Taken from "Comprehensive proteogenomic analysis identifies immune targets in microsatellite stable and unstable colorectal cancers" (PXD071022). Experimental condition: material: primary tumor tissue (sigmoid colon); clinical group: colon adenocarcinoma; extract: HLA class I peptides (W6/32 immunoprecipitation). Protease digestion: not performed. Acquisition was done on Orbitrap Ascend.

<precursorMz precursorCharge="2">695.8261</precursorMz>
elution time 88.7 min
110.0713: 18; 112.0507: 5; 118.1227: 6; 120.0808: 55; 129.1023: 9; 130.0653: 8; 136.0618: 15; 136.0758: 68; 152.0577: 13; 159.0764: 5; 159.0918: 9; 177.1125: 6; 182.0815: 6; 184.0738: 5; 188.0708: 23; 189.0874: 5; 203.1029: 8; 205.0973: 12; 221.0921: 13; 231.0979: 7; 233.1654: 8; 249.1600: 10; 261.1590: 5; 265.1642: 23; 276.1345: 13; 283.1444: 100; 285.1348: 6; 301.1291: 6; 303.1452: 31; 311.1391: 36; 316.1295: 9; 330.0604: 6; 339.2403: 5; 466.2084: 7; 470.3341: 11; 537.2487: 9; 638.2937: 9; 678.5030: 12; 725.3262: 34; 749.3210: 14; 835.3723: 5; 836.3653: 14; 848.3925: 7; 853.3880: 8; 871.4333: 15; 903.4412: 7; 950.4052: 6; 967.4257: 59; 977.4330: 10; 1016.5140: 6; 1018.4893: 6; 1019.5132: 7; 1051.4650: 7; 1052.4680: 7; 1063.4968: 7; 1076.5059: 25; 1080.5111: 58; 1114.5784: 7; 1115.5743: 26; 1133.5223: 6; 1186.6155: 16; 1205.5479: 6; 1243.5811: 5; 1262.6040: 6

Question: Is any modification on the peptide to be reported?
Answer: No.

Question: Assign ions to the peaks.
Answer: [(303.15, "y2+ +HF"), (466.21, "y3+ +Y"), (537.25, "y4+ +A"), (638.29, "y5+ +T"), (725.33, "y6+ +S"), (853.39, "y7+ +Q"), (967.43, "y8+ +N"), (1080.51, "y9+ +L"), (1243.58, "y10+ +Y"), (311.14, "b2+ +FY"), (285.13, "y2-H2O+"), (835.37, "y7-H2O+"), (836.37, "y7-NH3+"), (950.41, "y8-NH3+"), (283.14, "a2+"), (189.09, "internal ST"), (301.13, "internal YH"), (110.07, "imm. H"), (120.08, "imm. F"), (136.08, "imm. Y")]

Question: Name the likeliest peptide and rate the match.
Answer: {"FYLNQSTAYHF": "almost certain, 99%"}